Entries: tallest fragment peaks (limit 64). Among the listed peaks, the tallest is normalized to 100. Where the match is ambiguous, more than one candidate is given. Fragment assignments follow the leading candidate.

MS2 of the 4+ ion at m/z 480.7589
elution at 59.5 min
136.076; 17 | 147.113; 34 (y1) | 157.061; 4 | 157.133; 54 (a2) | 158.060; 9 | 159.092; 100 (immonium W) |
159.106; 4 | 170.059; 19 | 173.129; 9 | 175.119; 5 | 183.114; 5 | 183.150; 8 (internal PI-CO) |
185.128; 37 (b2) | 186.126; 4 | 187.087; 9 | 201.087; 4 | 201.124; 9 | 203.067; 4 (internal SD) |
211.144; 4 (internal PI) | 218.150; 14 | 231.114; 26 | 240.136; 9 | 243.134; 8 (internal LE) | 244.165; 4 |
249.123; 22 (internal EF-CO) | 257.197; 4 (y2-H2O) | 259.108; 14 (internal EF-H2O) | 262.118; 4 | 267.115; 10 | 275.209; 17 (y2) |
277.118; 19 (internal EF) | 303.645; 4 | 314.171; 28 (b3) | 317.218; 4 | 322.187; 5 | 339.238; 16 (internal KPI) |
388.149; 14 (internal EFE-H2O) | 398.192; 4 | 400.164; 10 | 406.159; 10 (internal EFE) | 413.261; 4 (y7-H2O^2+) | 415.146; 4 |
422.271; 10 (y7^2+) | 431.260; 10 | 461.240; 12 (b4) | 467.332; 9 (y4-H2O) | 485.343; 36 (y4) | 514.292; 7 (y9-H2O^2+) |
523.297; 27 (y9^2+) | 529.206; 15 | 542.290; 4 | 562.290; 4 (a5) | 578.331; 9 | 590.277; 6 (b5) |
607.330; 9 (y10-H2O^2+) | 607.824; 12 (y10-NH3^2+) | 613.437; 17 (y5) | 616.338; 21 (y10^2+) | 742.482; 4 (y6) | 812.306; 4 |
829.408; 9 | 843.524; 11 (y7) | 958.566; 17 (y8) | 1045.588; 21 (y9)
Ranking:
1) ALEFEVWSDTEKPIKK | 0.99
Chemical formula: C89H138N20O27 | Theoretical neutral mass: 1919.0040 Da | Protein: TcaA 4th domain-containing protein (IGS65_005415, A0AAX1JZY9) | Species: Streptococcus mutans

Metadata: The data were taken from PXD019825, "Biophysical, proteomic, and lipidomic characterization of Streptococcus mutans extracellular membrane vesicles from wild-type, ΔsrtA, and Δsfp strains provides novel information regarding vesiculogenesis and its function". The sample analysed here came from Streptococcus mutans serotype C. Recorded for this sample: material: cytoplasmic membrane; medium: Terleckyj defined medium; genotype: srtA deletion. Cleaved with trypsin. The spectra were recorded on Q Exactive HF.